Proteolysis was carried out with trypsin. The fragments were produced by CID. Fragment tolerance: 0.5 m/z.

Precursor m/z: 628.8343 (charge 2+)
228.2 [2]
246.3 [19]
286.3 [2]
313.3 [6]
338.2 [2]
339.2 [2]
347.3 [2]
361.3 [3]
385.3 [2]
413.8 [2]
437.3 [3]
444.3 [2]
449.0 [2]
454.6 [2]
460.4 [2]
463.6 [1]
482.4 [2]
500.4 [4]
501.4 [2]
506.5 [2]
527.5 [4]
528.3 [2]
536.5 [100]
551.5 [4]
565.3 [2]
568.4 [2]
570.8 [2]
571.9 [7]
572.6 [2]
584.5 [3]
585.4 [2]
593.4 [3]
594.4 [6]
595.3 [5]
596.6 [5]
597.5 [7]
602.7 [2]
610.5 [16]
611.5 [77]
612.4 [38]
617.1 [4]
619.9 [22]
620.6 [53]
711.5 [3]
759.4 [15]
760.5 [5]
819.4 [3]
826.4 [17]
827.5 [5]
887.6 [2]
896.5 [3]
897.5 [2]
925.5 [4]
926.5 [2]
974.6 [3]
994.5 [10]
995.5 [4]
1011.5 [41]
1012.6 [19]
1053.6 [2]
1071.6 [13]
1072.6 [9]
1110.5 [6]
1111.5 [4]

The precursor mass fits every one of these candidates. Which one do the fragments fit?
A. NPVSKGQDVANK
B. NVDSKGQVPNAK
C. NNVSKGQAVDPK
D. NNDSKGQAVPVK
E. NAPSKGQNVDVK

Answer: E
In terms of matched b and y ions, the counts are 7 for A, 5 for B, 2 for C, 7 for D and 15 for E.

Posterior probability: 99%
Peak labels: 228.2 y2-H2O | 246.3 y2 | 361.3 y3 | 444.3 y8^2 | 460.4 y4 | 536.5 y10^2 | 571.9 y11^2 | 619.9 precursor-H2O^2 | 759.4 y7 | 760.5 y7 13C | 896.5 b9 | 897.5 b9 13C | 974.6 y9 | 994.5 b10-NH3 | 995.5 b10-NH3 13C | 1011.5 b10 | 1012.6 b10 13C | 1053.6 y10-H2O | 1071.6 y10 | 1072.6 y10 13C | 1110.5 b11 | 1111.5 b11 13C